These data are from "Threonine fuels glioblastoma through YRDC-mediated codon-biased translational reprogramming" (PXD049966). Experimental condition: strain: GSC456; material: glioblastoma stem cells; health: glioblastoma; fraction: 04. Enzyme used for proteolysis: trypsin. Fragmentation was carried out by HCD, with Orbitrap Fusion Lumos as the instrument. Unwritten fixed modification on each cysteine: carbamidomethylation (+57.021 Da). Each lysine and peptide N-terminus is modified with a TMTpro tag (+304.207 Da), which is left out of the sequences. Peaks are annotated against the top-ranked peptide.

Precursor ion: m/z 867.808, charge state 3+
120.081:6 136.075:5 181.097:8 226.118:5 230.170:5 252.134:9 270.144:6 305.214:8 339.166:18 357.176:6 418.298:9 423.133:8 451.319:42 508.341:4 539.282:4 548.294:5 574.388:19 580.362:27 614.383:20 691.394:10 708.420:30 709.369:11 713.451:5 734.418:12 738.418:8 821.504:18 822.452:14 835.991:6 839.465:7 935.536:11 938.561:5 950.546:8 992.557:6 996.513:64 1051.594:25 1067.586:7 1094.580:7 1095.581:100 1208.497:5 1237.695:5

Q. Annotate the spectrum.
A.
  451.319 y_1
  580.362 y_2
  708.420 y_3
  821.504 y_4
  950.546 y_5
  1051.594 y_6
  1237.695 y_8
  418.298 b_1
  574.388 b_3
  734.418 b_4
  996.513 b_6
  1095.581 b_7
  691.394 y_3-NH3
  1067.586 a_7
  252.134 int. PTA-H2O
  270.144 int. PTA
  357.176 int. PTAS
  423.133 int. CFD
  120.081 imm(F)
  305.214 intact tag

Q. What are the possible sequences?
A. LGVCFDVPTASVTEIQEK [0.99]

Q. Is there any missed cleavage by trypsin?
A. The peptide contains none.